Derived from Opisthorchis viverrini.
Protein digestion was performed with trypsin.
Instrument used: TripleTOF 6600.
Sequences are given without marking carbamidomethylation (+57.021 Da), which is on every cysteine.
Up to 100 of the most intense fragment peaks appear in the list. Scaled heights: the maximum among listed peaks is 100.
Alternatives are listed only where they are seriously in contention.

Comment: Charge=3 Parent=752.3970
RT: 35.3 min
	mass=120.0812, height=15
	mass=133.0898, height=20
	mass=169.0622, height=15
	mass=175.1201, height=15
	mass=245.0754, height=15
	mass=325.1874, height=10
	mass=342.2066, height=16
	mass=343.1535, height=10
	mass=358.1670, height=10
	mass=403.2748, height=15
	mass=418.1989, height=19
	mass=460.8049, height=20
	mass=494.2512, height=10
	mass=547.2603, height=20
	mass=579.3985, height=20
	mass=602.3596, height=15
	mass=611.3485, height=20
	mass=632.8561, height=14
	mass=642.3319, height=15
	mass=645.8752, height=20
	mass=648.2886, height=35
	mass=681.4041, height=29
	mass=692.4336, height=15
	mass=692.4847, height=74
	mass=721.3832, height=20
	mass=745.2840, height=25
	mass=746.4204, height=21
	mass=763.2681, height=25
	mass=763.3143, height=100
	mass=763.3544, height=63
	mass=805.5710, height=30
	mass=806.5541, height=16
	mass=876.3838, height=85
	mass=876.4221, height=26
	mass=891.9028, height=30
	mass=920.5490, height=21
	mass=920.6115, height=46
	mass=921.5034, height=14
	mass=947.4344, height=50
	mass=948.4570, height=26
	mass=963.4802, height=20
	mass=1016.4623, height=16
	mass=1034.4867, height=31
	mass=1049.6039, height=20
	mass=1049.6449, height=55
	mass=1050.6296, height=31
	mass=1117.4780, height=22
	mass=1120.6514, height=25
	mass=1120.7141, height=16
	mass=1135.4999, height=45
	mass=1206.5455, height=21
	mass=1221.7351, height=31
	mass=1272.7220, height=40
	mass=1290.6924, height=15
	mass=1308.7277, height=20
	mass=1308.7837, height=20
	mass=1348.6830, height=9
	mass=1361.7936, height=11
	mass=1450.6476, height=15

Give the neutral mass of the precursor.
The neutral mass is 2254.169 Da, from (m/z − 1.00728) × 3.

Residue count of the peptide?
A total of 20 residues.

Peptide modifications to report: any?
No modification to report.

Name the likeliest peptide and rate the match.
RPVLLLLDEATSALDTENER
Certainty: 99%
Close rivals: none found

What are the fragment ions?
- y1, 175.1201
- internal DE, 245.0754
- internal LLD, 342.2066
- internal LDE, 358.1670
- b7++, 403.2748
- y3, 418.1989
- b8++, 460.8049
- y4, 547.2603
- b5, 579.3985
- b11-H2O++, 602.3596
- b11++, 611.3485
- b12-H2O++, 645.8752
- y5, 648.2886
- b13-H2O++, 681.4041
- b6, 692.4847
- y6-H2O, 745.2840
- p-H2O+++, 746.4204
- y6, 763.3143
- b7, 805.5710
- y7, 876.4221
- b8, 920.6115
- y8, 947.4344
- y9-H2O, 1016.4623
- y9, 1034.4867
- b9, 1049.6449
- y10-H2O, 1117.4780
- b10, 1120.6514
- y10, 1135.4999
- y11, 1206.5455
- b11, 1221.7351
- b12-H2O, 1290.6924
- b12, 1308.7277
- b13-H2O, 1361.7936
- y13, 1450.6476

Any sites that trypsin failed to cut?
No site was missed.